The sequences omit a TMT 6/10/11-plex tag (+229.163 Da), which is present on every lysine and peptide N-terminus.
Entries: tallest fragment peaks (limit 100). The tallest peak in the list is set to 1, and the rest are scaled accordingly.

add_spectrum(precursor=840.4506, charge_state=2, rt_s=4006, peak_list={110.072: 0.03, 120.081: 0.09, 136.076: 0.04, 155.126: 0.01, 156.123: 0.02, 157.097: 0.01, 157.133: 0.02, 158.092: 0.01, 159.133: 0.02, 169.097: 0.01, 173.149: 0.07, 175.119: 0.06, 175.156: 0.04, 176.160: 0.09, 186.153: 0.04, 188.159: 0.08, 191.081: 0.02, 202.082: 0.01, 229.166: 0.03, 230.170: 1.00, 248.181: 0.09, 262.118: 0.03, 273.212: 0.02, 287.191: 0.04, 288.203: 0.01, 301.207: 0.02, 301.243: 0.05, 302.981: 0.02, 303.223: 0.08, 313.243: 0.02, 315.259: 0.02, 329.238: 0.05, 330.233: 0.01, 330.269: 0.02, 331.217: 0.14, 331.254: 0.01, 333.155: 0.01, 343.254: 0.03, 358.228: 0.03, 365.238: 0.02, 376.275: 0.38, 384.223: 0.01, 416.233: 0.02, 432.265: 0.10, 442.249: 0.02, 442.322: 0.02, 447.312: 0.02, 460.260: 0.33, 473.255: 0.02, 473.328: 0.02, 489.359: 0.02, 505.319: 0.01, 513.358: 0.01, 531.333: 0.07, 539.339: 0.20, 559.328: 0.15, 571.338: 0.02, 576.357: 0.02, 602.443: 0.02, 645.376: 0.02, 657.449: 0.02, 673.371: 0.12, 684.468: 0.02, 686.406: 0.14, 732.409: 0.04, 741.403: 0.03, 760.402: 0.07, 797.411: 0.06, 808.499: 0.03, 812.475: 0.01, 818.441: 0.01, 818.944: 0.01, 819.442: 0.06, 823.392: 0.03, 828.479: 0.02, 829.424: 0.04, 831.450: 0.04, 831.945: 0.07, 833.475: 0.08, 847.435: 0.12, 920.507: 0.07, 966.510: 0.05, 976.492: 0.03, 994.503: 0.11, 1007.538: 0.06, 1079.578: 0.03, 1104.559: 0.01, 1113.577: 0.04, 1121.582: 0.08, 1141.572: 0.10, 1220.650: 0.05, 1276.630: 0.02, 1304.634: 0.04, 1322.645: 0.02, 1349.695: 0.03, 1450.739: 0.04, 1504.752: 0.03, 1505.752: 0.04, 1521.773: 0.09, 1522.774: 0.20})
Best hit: TEVNSSFFYK
Certainty: 99%
Formula: C73[13C]8H120N14[15N]2O22
Calculated monoisotopic mass: 1678.8972 Da
Precursor mass error: -6.3 ppm
Intensity explained: 68%
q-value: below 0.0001
Residues the ladder does not order: none
Fragment matches:
376.28 y1
539.34 y2
686.41 y3
833.48 y4
920.51 y5
1007.54 y6
1121.58 y7
1220.65 y8
1349.70 y9
331.22 b1
460.26 b2
559.33 b3
673.37 b4
760.40 b5
847.44 b6
994.50 b7
1141.57 b8
1304.63 b9
1104.56 y7-NH3
442.25 b2-H2O
829.42 b6-H2O
976.49 b7-H2O
303.22 a1
432.27 a2
531.33 a3
645.38 a4
732.41 a5
819.44 a6
966.51 a7
1113.58 a8
831.45 precursor-H2O++
831.95 precursor-NH3++
202.08 int NS
120.08 Imm-F
136.08 Imm-Y
230.17 whole tag

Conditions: Sample species: Equus caballus. The study asks which molecular changes drive myofibrillar myopathy (MFM) in Warmblood horses. Gluteus medius biopsies from 5 MFM and 4 control Warmblood horses were profiled by TMT10 quantitative proteomics alongside a separate mRNA-seq dataset. Conditions of this sample: strain: Warmblood; material: gluteus medius muscle; mixed groups: myofibrillar myopathy and control horses in one TMT10 set; extract: RIPA buffer protein extract, tryptic peptides. The enzyme used for digestion was trypsin. Acquisition was done on Q Exactive HF.